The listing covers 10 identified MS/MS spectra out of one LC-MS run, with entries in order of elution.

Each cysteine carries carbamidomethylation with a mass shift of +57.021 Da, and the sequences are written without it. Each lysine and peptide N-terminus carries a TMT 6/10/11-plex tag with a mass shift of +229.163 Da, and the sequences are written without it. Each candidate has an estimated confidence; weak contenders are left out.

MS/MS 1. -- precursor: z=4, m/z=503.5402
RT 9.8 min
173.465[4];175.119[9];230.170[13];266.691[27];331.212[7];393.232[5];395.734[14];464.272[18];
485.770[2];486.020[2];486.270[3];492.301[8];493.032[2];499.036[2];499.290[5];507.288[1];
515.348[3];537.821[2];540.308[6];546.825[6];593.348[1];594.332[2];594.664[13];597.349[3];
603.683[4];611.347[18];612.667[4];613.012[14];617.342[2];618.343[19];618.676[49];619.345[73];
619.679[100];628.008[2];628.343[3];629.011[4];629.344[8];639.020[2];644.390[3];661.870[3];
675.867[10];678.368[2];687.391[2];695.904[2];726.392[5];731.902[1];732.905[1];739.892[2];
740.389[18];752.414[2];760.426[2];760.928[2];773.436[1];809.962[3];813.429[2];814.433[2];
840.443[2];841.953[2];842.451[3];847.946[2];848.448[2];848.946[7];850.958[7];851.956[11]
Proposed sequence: YVEGGKEEEKR [99%]
Modifications: only the fixed ones
Explained intensity: 36%
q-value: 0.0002
Fragment annotation: 175.119 -> y1+, 230.170 -> cleaved tag, 266.691 -> y2++, 331.212 -> y3++, 393.232 -> b1+, 395.734 -> y4++, 464.272 -> y8+++, 492.301 -> b2+, 499.036 -> prec-H2O++++, 507.288 -> y9+++, 515.348 -> y2-NH3+, 537.821 -> b6-H2O++, 540.308 -> y10+++, 546.825 -> b6++, 593.348 -> a3+, 611.347 -> b7++, 613.012 -> b10+++, 644.390 -> y3-NH3+, 675.867 -> b8++, 678.368 -> b4+, 687.391 -> y8-NH3++, 695.904 -> y8++, 740.389 -> b9++, 760.426 -> y9++, 760.928 -> y9++ isotope, 773.436 -> y4-NH3+, 809.962 -> y10++

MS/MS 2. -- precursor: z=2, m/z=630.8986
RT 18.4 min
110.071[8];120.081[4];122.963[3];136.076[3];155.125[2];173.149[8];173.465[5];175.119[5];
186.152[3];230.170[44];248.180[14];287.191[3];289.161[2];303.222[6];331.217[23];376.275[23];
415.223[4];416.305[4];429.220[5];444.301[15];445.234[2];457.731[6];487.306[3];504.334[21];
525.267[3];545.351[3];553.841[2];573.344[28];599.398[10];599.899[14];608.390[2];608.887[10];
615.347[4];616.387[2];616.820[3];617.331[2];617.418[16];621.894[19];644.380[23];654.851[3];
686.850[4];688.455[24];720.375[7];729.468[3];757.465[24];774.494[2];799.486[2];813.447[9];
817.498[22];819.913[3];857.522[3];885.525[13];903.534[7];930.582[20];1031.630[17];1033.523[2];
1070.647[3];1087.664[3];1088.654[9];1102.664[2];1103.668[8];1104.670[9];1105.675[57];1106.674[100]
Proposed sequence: TIEALQK [99%]
Modifications: only the fixed ones
Explained intensity: 48%
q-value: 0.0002
Fragment annotation: 230.170 -> cleaved tag, 303.222 -> a1+, 331.217 -> b1+, 376.275 -> y1+, 416.305 -> a2+, 444.301 -> b2+, 487.306 -> y2-NH3+, 504.334 -> y2+, 545.351 -> a3+, 573.344 -> b3+, 616.387 -> a4+, 617.418 -> y3+, 621.894 -> prec-H2O++, 644.380 -> b4+, 688.455 -> y4+, 729.468 -> a5+, 757.465 -> b5+, 799.486 -> y5-H2O+, 817.498 -> y5+, 857.522 -> a6+, 885.525 -> b6+, 930.582 -> y6+

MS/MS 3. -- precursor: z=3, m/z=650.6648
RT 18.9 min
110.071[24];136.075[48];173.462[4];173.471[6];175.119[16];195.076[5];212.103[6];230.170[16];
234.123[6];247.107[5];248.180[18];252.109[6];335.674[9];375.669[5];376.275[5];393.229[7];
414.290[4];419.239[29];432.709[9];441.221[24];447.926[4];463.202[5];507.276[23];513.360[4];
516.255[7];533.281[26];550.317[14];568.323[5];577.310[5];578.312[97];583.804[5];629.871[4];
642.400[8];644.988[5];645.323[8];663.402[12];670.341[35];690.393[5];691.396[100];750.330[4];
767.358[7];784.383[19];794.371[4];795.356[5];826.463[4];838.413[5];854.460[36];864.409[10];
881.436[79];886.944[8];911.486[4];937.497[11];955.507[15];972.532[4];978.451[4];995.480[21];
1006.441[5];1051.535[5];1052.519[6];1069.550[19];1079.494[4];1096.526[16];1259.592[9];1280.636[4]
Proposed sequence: YNAIYTNPNHNPFR [99%]
Modifications: only the fixed ones
Explained intensity: 85%
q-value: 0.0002
Fragment annotation: 110.071 -> immonium H, 136.075 -> immonium Y, 175.119 -> y1+, 212.103 -> int NP, 230.170 -> cleaved tag, 252.109 -> int NH, 335.674 -> y5++, 393.229 -> b1+, 419.239 -> y3+, 432.709 -> y7-NH3++, 441.221 -> y7++, 463.202 -> int NPNH, 507.276 -> b2+, 516.255 -> y4-NH3+, 533.281 -> y4+, 550.317 -> a3+, 578.312 -> b3+, 644.988 -> prec-NH3+++, 645.323 -> prec-NH3+++ isotope, 663.402 -> a4+, 670.341 -> y5+, 691.396 -> b4+, 767.358 -> y6-NH3+, 784.383 -> y6+, 826.463 -> a5+, 854.460 -> b5+, 864.409 -> y7-NH3+, 881.436 -> y7+, 937.497 -> b6-H2O+, 955.507 -> b6+, 978.451 -> y8-NH3+, 995.480 -> y8+, 1051.535 -> b7-H2O+, 1052.519 -> b7-NH3+, 1069.550 -> b7+, 1079.494 -> y9-NH3+, 1096.526 -> y9+, 1259.592 -> y10+, 1280.636 -> b9+

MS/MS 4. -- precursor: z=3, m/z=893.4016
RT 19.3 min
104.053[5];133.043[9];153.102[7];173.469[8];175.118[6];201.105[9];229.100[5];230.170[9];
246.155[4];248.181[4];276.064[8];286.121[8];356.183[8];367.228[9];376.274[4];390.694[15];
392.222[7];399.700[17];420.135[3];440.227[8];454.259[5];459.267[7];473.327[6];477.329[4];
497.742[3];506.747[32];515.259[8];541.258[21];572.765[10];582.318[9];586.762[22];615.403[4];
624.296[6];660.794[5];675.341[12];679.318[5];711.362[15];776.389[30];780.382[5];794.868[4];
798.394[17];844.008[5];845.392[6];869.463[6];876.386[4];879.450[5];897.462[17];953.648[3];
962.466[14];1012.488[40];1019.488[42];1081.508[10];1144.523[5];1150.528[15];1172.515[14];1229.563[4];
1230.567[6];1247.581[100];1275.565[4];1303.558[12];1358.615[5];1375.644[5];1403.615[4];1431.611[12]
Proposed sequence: HSQESVDCMQPMGWTSENVAR [99%]
Modifications: only the fixed ones
Explained intensity: 83%
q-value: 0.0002
Fragment annotation: 104.053 -> immonium M, 133.043 -> immonium C(cam), 175.118 -> y1+, 201.105 -> int PM-CO, 229.100 -> int PM, 230.170 -> cleaved tag, 246.155 -> y2+, 276.064 -> int DC, 286.121 -> int PMG, 356.183 -> b4++, 367.228 -> b1+, 390.694 -> b5-H2O++, 399.700 -> b5++, 420.135 -> int CMQ, 440.227 -> b6-H2O++, 454.259 -> b2+, 459.267 -> y4+, 497.742 -> b7-H2O++, 506.747 -> b7++, 582.318 -> b3+, 586.762 -> b8++, 624.296 -> y11++, 675.341 -> y6+, 679.318 -> y12-H2O++, 711.362 -> b4+, 776.389 -> y7+, 780.382 -> b5-H2O+, 798.394 -> b5+, 869.463 -> a6+, 879.450 -> b6-H2O+, 897.462 -> b6+, 962.466 -> y8+, 1012.488 -> b7+, 1019.488 -> y9+, 1144.523 -> a8+, 1150.528 -> y10+, 1172.515 -> b8+, 1229.563 -> y11-H2O+, 1230.567 -> y11-H2O+ isotope, 1247.581 -> y11+, 1275.565 -> a9+, 1303.558 -> b9+, 1358.615 -> y12-NH3+, 1375.644 -> y12+, 1403.615 -> a10+, 1431.611 -> b10+

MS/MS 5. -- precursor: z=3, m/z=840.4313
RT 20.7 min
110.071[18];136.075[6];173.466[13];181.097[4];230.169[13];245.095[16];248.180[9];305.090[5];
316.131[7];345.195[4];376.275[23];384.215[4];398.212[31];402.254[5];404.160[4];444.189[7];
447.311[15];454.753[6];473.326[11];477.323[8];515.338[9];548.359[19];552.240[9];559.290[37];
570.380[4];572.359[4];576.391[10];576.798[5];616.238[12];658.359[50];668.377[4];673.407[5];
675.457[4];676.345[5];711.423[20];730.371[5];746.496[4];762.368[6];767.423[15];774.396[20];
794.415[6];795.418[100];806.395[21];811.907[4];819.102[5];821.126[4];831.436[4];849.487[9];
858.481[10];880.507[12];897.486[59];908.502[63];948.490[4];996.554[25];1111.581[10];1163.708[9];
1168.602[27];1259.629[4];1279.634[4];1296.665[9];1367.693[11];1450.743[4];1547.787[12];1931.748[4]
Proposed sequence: DVDVHIPM[Oxidation]AQGDVGEYTAK [99%]
Modifications: oxidation on M8
Explained intensity: 80%
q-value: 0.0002
Fragment annotation: 110.071 -> immonium H, 136.075 -> immonium Y, 230.169 -> cleaved tag, 245.095 -> int PM[Oxidation], 316.131 -> int PM[Oxidation]A, 345.195 -> b1+, 376.275 -> y1+, 398.212 -> b5++, 404.160 -> int M[Oxidation]AQG, 444.189 -> int PM[Oxidation]AQ, 447.311 -> y2+, 454.753 -> b6++, 548.359 -> y3+, 559.290 -> b3+, 576.798 -> b8++, 616.238 -> int PM[Oxidation]AQGD, 658.359 -> b4+, 676.345 -> b10++, 711.423 -> y4+, 762.368 -> b12++, 767.423 -> a5+, 774.396 -> y13-CH4SO++, 795.418 -> b5+, 806.395 -> y13++, 811.907 -> b13++, 819.102 -> prec-CH4SO+++, 880.507 -> a6+, 897.486 -> y6+, 908.502 -> b6+, 996.554 -> y7+, 1111.581 -> y8+, 1168.602 -> y9+, 1279.634 -> y10-NH3+, 1296.665 -> y10+, 1367.693 -> y11+, 1450.743 -> y12-CH4SO+, 1547.787 -> y13-CH4SO+

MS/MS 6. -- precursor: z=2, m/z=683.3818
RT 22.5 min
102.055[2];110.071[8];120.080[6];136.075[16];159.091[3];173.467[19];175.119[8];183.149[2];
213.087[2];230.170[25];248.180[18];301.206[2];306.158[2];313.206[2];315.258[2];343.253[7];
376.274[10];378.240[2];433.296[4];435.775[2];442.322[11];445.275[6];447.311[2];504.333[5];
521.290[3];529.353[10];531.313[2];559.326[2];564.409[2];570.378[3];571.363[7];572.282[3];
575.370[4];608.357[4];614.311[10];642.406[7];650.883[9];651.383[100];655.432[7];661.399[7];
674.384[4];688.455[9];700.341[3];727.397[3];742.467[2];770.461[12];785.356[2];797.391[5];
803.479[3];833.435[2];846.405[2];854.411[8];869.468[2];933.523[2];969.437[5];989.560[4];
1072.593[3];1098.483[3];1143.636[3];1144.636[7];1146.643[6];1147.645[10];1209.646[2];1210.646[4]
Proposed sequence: M[Oxidation]WDLAAGK [90%]
Modifications: oxidation on M1
Explained intensity: 41%
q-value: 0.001
Fragment annotation: 159.091 -> immonium W, 230.170 -> cleaved tag, 376.274 -> y1+, 433.296 -> y2+, 504.333 -> y3+, 575.370 -> y4+, 614.311 -> b3-CH4SO+, 651.383 -> prec-CH4SO++, 674.384 -> prec-H2O++, 688.455 -> y5+, 727.397 -> b4-CH4SO+, 803.479 -> y6+, 869.468 -> b6-CH4SO+, 989.560 -> y7+

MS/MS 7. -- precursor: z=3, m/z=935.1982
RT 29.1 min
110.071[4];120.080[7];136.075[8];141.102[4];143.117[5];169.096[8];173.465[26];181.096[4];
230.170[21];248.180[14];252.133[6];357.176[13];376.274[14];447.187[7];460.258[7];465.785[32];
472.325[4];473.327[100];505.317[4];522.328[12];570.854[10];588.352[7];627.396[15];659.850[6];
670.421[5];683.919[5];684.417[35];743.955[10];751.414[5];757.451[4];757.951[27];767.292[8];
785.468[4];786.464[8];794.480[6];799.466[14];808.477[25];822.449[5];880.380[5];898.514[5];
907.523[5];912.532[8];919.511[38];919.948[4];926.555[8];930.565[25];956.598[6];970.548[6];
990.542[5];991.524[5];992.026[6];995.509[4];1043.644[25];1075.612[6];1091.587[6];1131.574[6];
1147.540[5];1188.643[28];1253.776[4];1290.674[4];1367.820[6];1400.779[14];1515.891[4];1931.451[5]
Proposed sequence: DKLDIPLNFTPTAPAYDPK [99%]
Modifications: only the fixed ones
Explained intensity: 69%
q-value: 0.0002
Fragment annotation: 120.080 -> immonium F, 136.075 -> immonium Y, 141.102 -> int AP-CO, 169.096 -> int AP, 230.170 -> cleaved tag, 376.274 -> y1+, 447.187 -> int PAYD, 460.258 -> y6++, 465.785 -> b4++, 473.327 -> y2+, 522.328 -> b5++, 570.854 -> b6++, 588.352 -> y3+, 627.396 -> b7++, 684.417 -> b8++, 751.414 -> y4+, 757.951 -> b9++, 799.466 -> b10-H2O++, 808.477 -> b10++, 822.449 -> y5+, 898.514 -> b12-H2O++, 907.523 -> b12++, 919.511 -> y6+, 930.565 -> b4+, 990.542 -> y7+, 1043.644 -> b5+, 1091.587 -> y8+, 1188.643 -> y9+, 1253.776 -> b7+, 1367.820 -> b8+

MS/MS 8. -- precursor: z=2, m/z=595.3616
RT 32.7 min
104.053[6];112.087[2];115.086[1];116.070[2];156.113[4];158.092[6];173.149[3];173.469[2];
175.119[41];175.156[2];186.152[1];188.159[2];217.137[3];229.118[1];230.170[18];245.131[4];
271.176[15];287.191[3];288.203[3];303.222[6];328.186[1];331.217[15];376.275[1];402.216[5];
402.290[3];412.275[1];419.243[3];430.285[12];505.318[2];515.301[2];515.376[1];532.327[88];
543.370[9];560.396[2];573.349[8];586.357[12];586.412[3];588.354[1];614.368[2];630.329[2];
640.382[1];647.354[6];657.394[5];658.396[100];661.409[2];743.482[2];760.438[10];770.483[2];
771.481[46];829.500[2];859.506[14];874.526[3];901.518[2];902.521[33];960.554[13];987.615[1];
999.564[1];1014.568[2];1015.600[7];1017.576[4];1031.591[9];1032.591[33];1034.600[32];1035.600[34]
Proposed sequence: TVLDLMLR [99%]
Modifications: only the fixed ones
Explained intensity: 73%
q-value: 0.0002
Fragment annotation: 104.053 -> immonium M, 112.087 -> immonium R-NH3, 158.092 -> y1-NH3+, 175.119 -> y1+, 217.137 -> int LM-CO, 229.118 -> int LD, 230.170 -> cleaved tag, 245.131 -> int LM, 271.176 -> y2-NH3+, 288.203 -> y2+, 303.222 -> a1+, 328.186 -> int VLD, 331.217 -> b1+, 402.216 -> y3-NH3+, 402.290 -> a2+, 412.275 -> b2-H2O+, 419.243 -> y3+, 430.285 -> b2+, 515.301 -> y4-NH3+, 515.376 -> a3+, 532.327 -> y4+, 543.370 -> b3+, 586.357 -> prec-H2O++, 630.329 -> y5-NH3+, 640.382 -> b4-H2O+, 647.354 -> y5+, 658.396 -> b4+, 743.482 -> a5+, 760.438 -> y6+, 771.481 -> b5+, 859.506 -> y7+, 874.526 -> a6+, 902.521 -> b6+, 987.615 -> a7+, 1015.600 -> b7+

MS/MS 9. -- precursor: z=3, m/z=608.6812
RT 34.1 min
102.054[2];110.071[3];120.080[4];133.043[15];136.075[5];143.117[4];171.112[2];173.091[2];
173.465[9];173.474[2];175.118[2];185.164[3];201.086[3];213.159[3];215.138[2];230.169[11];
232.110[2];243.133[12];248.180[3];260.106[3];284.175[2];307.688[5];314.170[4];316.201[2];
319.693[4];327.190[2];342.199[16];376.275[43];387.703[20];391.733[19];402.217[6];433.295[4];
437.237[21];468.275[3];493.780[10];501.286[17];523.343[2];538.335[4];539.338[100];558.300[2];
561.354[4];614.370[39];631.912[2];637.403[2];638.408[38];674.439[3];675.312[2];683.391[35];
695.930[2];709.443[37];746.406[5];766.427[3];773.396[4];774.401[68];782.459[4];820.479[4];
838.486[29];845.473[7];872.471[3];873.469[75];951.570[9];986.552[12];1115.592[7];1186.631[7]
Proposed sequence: GDVICVLEAVYK [99%]
Modifications: only the fixed ones
Explained intensity: 76%
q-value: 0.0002
Fragment annotation: 102.054 -> immonium E, 133.043 -> immonium C(cam), 136.075 -> immonium Y, 143.117 -> int AV-CO, 171.112 -> int AV, 173.091 -> int EA-CO, 185.164 -> int VI-CO, 201.086 -> int EA, 213.159 -> int VI, 215.138 -> int LE-CO, 230.169 -> cleaved tag, 232.110 -> int CV-CO, 243.133 -> int LE, 260.106 -> int CV, 314.170 -> int LEA, 342.199 -> int VLE, 376.275 -> y1+, 402.217 -> b2+, 501.286 -> b3+, 539.338 -> y2+, 614.370 -> b4+, 638.408 -> y3+, 709.443 -> y4+, 746.406 -> a5+, 774.401 -> b5+, 820.479 -> y5-H2O+, 838.486 -> y5+, 845.473 -> a6+, 873.469 -> b6+, 951.570 -> y6+, 986.552 -> b7+, 1115.592 -> b8+, 1186.631 -> b9+

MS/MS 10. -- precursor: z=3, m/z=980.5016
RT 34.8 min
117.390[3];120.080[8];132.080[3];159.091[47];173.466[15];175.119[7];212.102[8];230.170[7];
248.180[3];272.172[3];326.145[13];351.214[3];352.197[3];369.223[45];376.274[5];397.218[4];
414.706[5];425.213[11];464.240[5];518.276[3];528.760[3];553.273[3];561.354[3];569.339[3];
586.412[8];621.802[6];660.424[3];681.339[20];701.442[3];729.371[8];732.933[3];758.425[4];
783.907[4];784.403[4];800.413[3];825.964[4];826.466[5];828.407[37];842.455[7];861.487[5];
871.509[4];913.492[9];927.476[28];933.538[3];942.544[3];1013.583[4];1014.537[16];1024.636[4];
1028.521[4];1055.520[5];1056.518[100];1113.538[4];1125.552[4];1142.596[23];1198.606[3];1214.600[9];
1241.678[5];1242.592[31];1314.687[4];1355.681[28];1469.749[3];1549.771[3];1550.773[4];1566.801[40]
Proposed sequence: TLGDAALAAWDIPM[Oxidation]ATECFVNAK [90%]
Modifications: oxidation on M14
Explained intensity: 14%
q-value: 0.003
Fragment annotation: 120.080 -> immonium F, 159.091 -> immonium W, 230.170 -> cleaved tag, 376.274 -> y1+, 561.354 -> y3+, 660.424 -> y4+, 758.425 -> b6+, 871.509 -> b7+, 942.544 -> b8+, 1013.583 -> b9+, 1314.687 -> b11+

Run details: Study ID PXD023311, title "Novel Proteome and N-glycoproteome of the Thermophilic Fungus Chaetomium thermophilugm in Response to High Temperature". Species: Thermochaetoides thermophila. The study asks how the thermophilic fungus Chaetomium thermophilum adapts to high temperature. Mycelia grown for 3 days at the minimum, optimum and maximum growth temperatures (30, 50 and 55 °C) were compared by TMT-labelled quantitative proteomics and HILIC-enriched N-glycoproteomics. The sample: strain: CGMCC 3.17990; material: mycelium; medium: CCM medium; time: 3 days growth; temperature: 30, 50 and 55 °C mixed in one TMT set; fraction: 9. Peptides were generated by digestion with trypsin. Instrument = Q Exactive Plus; fragmentation = HCD.